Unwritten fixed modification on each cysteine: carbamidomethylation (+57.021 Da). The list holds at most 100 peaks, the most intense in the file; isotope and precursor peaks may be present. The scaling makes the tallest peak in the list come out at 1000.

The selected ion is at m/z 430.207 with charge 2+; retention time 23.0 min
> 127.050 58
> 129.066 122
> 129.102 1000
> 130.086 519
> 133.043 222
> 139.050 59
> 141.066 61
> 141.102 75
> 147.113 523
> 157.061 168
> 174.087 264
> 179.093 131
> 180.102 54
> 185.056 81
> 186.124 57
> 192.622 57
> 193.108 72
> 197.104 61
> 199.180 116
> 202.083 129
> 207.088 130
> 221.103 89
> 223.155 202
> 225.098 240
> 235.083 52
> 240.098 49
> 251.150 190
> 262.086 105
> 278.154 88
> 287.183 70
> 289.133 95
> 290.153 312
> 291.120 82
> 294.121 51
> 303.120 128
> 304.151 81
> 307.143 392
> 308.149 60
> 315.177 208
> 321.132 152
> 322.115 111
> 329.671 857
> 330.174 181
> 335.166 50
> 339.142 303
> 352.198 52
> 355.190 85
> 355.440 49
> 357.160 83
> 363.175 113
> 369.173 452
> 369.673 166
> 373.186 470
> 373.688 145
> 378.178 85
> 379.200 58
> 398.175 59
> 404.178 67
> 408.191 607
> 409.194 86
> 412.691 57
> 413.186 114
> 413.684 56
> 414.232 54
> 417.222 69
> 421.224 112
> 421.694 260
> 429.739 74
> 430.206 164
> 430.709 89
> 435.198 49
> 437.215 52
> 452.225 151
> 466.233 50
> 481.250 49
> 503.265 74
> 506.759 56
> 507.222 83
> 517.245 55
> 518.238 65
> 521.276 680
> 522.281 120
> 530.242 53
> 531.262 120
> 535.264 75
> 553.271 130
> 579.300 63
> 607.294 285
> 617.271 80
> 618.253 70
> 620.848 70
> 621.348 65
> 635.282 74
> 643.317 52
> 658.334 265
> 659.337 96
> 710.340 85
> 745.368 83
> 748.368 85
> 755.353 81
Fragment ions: 129.102 [y1-H2O] | 130.086 [y1-NH3] | 133.043 [immonium C(cam)] | 147.113 [y1] | 174.087 [a2] | 185.056 [b2-NH3] | 197.104 [int. SH-CO] | 202.083 [b2] | 207.088 [int. SH-H2O] | 223.155 [int. HI-CO] | 225.098 [int. SH] | 251.150 [int. HI] | 262.086 [int. TC] | 289.133 [y2-H2O] | 307.143 [y2] | 308.149 [y2 isotope] | 321.132 [b3-H2O] | 322.115 [b3-NH3] | 329.671 [y5++] | 330.174 [y5++ isotope] | 339.142 [b3] | 352.198 [int. HIT] | 357.160 [b6++] | 373.186 [y6++] | 373.688 [y6++ isotope] | 408.191 [y3] | 409.194 [y3 isotope] | 421.694 [precursor-NH3++] | 430.206 [precursor++] | 430.709 [precursor++ isotope] | 435.198 [b4-NH3] | 452.225 [b4] | 503.265 [y4-H2O] | 521.276 [y4] | 522.281 [y4 isotope] | 535.264 [b5-H2O] | 553.271 [b5] | 658.334 [y5] | 659.337 [y5 isotope] | 745.368 [y6]
Proposed peptide: NSHITCK [secure, 99%]
Formula: C34H58N12O12S
Theoretical neutral mass: 858.4018 Da
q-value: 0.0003
Termini: one end was not made by the enzyme
Residues the ladder does not order: none

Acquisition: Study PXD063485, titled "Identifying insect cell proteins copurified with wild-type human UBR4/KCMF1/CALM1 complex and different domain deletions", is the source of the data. This one is from Trichoplusia ni. Recorded for this sample: strain: High Five cells; material: purified recombinant human UBR4/KCMF1/CALM1 complex with copurified insect proteins; extract: HisTrap affinity and size-exclusion purification. The protein sample was treated with trypsin for digestion. Acquisition: HCD on Orbitrap Exploris 480.